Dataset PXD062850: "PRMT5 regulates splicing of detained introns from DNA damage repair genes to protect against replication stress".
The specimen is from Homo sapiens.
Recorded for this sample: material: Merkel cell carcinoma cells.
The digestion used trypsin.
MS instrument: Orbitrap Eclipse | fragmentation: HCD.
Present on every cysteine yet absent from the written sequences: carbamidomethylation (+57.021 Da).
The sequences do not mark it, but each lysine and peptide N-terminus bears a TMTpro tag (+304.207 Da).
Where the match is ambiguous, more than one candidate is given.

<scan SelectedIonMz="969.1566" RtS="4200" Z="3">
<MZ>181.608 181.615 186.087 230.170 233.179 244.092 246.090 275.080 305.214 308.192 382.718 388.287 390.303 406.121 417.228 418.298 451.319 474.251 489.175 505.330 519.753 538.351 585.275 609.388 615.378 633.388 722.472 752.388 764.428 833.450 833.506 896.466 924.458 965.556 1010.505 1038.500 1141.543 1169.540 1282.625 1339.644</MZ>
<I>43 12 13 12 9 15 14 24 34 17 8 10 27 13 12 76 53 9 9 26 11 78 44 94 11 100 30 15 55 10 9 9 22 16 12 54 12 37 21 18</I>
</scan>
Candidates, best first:
#1 ISQMCNMLGLGDMNADQLASK (confident)
Monoisotopic mass: 2904.4463 Da; Error: +0.6 ppm; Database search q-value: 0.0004; Protein: ATPase GET3 (GET3, O43681); Location: 201-221; Peptide ends: one end was not made by the enzyme
Annotated peaks: 451.319 = y(1) | 538.351 = y(2) | 609.388 = y(3) | 722.472 = y(4) | 965.556 = y(6) | 418.298 = b(1) | 505.330 = b(2) | 633.388 = b(3) | 764.428 = b(4) | 924.458 = b(5) | 1038.500 = b(6) | 1169.540 = b(7) | 1282.625 = b(8) | 1339.644 = b(9) | 833.506 = y(5)-NH3 | 615.378 = b(3)-H2O | 390.303 = a(1) | 896.466 = a(5) | 1010.505 = a(6) | 1141.543 = a(7) | 186.087 = int. NA | 244.092 = int. DQ | 246.090 = int. NM | 275.080 = int. CN | 406.121 = int. MCN | 305.214 = tag ion